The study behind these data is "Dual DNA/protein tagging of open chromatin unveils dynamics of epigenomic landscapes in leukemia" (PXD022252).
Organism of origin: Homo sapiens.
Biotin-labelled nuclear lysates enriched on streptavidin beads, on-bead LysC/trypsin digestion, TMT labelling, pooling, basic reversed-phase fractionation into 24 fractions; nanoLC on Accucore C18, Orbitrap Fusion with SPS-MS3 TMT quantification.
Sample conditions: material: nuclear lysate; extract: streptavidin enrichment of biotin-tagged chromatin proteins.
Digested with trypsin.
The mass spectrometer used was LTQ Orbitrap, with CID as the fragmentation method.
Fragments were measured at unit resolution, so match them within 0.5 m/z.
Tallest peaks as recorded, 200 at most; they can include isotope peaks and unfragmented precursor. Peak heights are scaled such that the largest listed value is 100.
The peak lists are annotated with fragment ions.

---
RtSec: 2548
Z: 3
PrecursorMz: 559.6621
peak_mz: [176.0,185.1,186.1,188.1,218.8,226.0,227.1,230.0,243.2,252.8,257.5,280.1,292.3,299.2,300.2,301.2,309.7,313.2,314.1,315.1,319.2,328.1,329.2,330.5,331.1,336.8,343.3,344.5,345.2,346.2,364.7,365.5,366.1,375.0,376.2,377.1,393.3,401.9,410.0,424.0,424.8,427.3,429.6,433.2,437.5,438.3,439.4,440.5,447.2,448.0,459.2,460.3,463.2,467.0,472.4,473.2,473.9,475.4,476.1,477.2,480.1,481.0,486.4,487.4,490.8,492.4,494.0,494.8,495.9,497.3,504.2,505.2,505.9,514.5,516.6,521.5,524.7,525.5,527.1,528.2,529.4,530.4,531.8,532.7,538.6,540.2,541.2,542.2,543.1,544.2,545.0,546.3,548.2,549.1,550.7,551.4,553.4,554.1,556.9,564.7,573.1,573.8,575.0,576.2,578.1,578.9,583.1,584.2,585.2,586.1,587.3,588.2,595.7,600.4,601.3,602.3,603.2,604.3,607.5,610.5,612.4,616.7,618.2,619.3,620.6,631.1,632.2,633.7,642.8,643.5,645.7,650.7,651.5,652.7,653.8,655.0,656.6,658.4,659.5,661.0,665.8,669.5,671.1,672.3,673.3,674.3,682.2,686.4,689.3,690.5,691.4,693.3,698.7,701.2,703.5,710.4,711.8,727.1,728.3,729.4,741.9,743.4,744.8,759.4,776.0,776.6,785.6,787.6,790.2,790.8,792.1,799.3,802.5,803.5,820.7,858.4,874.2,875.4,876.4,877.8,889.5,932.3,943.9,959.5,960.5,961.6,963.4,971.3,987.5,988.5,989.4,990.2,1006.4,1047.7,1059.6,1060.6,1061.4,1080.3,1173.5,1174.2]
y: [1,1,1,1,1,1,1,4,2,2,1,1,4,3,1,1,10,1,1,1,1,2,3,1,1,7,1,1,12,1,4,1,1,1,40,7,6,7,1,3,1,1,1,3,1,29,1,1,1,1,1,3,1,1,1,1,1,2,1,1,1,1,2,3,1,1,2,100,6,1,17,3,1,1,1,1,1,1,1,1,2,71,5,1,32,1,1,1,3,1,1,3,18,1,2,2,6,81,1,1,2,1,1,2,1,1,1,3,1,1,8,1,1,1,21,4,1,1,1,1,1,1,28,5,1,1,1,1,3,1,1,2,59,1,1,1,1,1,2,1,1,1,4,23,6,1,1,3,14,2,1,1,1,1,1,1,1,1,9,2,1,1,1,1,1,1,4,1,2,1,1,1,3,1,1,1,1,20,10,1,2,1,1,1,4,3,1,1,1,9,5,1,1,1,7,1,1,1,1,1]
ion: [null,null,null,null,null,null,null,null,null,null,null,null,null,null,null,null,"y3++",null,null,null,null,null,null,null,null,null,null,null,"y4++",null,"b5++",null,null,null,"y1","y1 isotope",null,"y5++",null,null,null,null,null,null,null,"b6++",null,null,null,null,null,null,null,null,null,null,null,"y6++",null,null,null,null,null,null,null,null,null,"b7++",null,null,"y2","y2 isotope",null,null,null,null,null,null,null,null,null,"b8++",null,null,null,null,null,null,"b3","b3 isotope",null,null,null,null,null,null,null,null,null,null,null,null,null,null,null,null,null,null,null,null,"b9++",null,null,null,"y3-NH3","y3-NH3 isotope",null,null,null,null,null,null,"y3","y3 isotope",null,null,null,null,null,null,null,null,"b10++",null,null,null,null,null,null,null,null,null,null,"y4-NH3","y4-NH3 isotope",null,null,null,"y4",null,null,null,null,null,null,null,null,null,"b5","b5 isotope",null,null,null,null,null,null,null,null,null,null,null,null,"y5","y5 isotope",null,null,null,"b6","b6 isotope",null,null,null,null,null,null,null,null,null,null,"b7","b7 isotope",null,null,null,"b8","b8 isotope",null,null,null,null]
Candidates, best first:
- (+229.16)-ELAQGFLANQK(+229.16): 99%
Mass error: -1.1 ppm; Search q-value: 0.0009; Protein: RB1-inducible coiled-coil protein 1 (RB1CC1, Q8TDY2); Organism: Homo sapiens; Observed mass: 1675.964 Da; Order not shown by the fragments: E1-A3, Q4-G5